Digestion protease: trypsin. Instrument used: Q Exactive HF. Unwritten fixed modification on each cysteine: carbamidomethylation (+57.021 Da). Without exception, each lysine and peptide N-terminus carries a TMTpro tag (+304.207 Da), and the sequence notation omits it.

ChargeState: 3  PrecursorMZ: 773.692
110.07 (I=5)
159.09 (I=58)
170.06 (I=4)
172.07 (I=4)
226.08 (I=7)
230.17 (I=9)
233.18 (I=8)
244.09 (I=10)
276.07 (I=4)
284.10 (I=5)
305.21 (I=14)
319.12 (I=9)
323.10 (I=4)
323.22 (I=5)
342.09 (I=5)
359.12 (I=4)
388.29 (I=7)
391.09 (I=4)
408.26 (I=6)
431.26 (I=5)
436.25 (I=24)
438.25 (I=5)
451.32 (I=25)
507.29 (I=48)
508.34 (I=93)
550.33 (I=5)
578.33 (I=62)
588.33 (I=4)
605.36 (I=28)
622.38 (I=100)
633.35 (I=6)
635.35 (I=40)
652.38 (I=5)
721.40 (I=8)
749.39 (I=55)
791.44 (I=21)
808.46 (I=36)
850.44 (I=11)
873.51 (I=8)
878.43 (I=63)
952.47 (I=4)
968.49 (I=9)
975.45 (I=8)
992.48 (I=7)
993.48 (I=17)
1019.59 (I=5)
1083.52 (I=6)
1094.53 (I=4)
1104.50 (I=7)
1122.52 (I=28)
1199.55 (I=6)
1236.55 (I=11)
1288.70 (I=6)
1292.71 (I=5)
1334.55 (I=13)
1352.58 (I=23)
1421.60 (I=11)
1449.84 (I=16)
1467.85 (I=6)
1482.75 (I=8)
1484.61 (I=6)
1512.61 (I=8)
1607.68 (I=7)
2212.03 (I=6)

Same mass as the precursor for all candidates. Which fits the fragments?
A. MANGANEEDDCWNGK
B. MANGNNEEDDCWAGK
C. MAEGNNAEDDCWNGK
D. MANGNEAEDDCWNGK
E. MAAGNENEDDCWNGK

(E)
Counting the matched b and y ions gives 11 for A, 4 for B, 10 for C, 10 for D and 14 for E.

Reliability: 99%
Fragment assignments: y3 = 622.38, y2 = 508.34, b6 = 878.43, b3 = 578.33, imm(W) = 159.09, b5 = 749.39, b2 = 507.29, b4 = 635.35, y4 = 808.46, y3-NH3 = 605.36, y1 = 451.32, b1 = 436.25, y4-NH3 = 791.44, cleaved tag = 305.21, b10-NH3 = 1334.55, b9 = 1236.55, a6 = 850.44, int(NE) = 244.09, y5 = 968.49, b7-NH3 = 975.45, a5 = 721.40, b8-NH3 = 1104.50, b7 = 992.48, int(NE-H2O) = 226.08, a1 = 408.26, y6 = 1083.52, a3 = 550.33, int(DC) = 276.07, int(GN) = 172.07, int(DDC) = 391.09, int(NED) = 359.12